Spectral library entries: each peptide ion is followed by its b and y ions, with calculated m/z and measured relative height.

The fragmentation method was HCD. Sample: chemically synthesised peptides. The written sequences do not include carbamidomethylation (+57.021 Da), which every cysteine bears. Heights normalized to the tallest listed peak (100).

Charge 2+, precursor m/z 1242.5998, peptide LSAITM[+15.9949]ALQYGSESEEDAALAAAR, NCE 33
175.119, 46 <y1+> | 246.156, 13 <y2+> | 272.160, 22 <b3+> | 317.193, 33 <y3+> | 385.245, 14 <b4+> | 388.230, 36 <y4+> | 501.314, 15 <y5+> | 572.352, 12 <y6+> | 633.328, 9 <b6+> | 643.389, 63 <y7+>
704.365, 15 <b7+> | 758.416, 12 <y8+> | 1016.501, 12 <y10+> | 1103.533, 40 <y11+> | 1232.575, 16 <y12+> | 1319.607, 25 <y13+> | 1376.629, 100 <y14+> | 1539.692, 50 <y15+> | 1667.751, 24 <y16+> | 1780.835, 24 <y17+>

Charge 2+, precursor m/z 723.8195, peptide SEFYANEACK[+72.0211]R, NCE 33
175.119, 34 <y1+> | 217.082, 100 <b2+> | 364.150, 49 <b3+> | 375.235, 13 <y2+> | 527.214, 4 <b4+> | 598.251, 2 <b5+>

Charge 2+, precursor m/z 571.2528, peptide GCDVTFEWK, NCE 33
147.113, 40 <y1+> | 218.059, 53 <b2+> | 333.086, 70 <b3+> | 333.192, 100 <y2+> | 432.155, 3 <b4+> | 462.235, 23 <y3+> | 533.202, 4 <b5+> | 609.303, 39 <y4+> | 710.351, 88 <y5+> | 809.419, 39 <y6+>
924.446, 96 <y7+>

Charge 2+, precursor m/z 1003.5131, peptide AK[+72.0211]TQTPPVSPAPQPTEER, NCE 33
175.119, 27 <y1+> | 272.160, 28 <b2+> | 304.162, 12 <y2+> | 373.208, 18 <b3+> | 602.314, 9 <b5+> | 631.305, 25 <y5+> | 702.859, 67 <y13++> | 856.416, 32 <y7+> | 895.488, 6 <b8+> | 1024.506, 59 <y9+>
1111.538, 40 <y10+> | 1307.659, 24 <y12+> | 1404.712, 100 <y13+> | 1505.759, 14 <y14+>

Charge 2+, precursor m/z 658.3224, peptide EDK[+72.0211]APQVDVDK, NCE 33
147.113, 7 <y1+> | 245.077, 2 <b2+> | 262.140, 9 <y2+> | 361.208, 7 <y3+> | 400.711, 12 <y7++> | 445.193, 28 <b3+> | 476.235, 17 <y4+> | 516.230, 2 <b4+> | 536.288, 1 <y9++> | 575.304, 15 <y5+>
613.283, 3 <b5+> | 703.362, 6 <y6+> | 800.415, 100 <y7+> | 871.452, 26 <y8+> | 1071.568, 3 <y9+>

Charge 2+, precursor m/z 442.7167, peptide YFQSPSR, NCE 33
175.119, 16 <y1+> | 262.151, 4 <y2+> | 311.139, 6 <b2+> | 359.204, 25 <y3+> | 439.198, 2 <b3+> | 446.236, 62 <y4+> | 574.294, 100 <y5+> | 721.363, 38 <y6+>

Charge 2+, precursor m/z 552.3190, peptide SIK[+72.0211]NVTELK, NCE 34
147.113, 26 <y1+> | 201.123, 20 <b2+> | 258.145, 8 <b4++> | 260.197, 24 <y2+> | 389.239, 9 <y3+> | 401.239, 11 <b3+> | 452.261, 14 <y7++> | 490.287, 25 <y4+> | 508.803, 3 <y8++> | 515.282, 5 <b4+>
589.356, 18 <y5+> | 703.398, 52 <y6+> | 903.515, 100 <y7+>

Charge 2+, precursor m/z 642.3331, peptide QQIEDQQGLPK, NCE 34
147.113, 20 <y1+> | 244.166, 100 <y2+> | 257.124, 12 <b2+> | 357.250, 4 <y3+> | 370.208, 2 <b3+> | 414.271, 13 <y4+> | 499.251, 2 <b4+> | 514.275, 3 <y9++> | 542.330, 6 <y5+> | 614.278, 3 <b5+>
670.388, 12 <y6+> | 785.415, 23 <y7+> | 914.458, 36 <y8+> | 1027.542, 31 <y9+>

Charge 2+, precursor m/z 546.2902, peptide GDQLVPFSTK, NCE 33
147.113, 4 <y1+> | 173.056, 12 <b2+> | 248.160, 5 <y2+> | 290.160, 4 <y5++> | 301.114, 35 <b3+> | 335.193, 17 <y3+> | 339.695, 1 <y6++> | 414.198, 12 <b4+> | 482.261, 6 <y4+> | 513.267, 2 <b5+>
517.779, 1 <y9++> | 579.314, 100 <y5+> | 678.382, 36 <y6+> | 791.466, 16 <y7+> | 919.525, 2 <y8+>

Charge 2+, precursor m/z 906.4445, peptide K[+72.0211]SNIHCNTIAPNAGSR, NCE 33
175.119, 21 <y1+> | 288.155, 22 <b2+> | 393.217, 13 <y8++> | 402.198, 74 <b3+> | 515.282, 37 <b4+> | 601.305, 100 <y6+> | 652.341, 49 <b5+> | 672.342, 92 <y7+> | 785.426, 16 <y8+> | 886.474, 29 <y9+>
1000.517, 74 <y10+>

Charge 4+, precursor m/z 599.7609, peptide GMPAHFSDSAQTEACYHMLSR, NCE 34
175.119, 28 <y1+> | 189.069, 28 <b2+> | 262.151, 32 <y2+> | 322.171, 21 <y5++> | 375.235, 48 <y3+> | 403.703, 16 <y6++> | 483.718, 32 <y7++> | 494.218, 6 <b5+> | 506.276, 85 <y4+> | 519.236, 60 <y8++>
583.758, 27 <y9++> | 634.282, 61 <y10++> | 641.286, 8 <b6+> | 643.334, 100 <y5+> | 680.628, 12 <y17+++> | 698.311, 9 <y11++> | 704.307, 2 <y18+++> | 728.318, 4 <b7+> | 733.829, 4 <y12++> | 736.658, 4 <y19+++>
777.345, 6 <y13++> | 806.398, 69 <y6+> | 834.859, 2 <y14++> | 843.345, 8 <b8+> | 878.375, 9 <y15++> | 930.377, 13 <b9+> | 951.909, 11 <y16++> | 966.428, 68 <y7+> | 1001.415, 10 <b10+> | 1020.439, 7 <y17++>
1037.466, 72 <y8+> | 1129.473, 4 <b11+> | 1166.508, 33 <y9+> | 1267.556, 31 <y10+> | 1395.614, 7 <y11+> | 1466.651, 3 <y12+>

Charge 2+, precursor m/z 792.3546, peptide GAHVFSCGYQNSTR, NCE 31
129.066, 3 <b2+> | 175.119, 54 <y1+> | 266.125, 100 <b3+> | 363.199, 1 <y3+> | 365.193, 47 <b4+> | 380.166, 3 <b7++> | 413.196, 5 <y7++> | 477.242, 5 <y4+> | 512.262, 7 <b5+> | 599.294, 14 <b6+>
605.300, 6 <y5+> | 610.262, 1 <y10++> | 659.796, 1 <y11++> | 728.325, 2 <y12++> | 759.324, 7 <b7+> | 768.363, 3 <y6+> | 825.385, 6 <y7+> | 979.409, 3 <b9+> | 985.416, 9 <y8+> | 1072.448, 7 <y9+>
1219.516, 19 <y10+> | 1221.511, 26 <b11+> | 1318.584, 2 <y11+>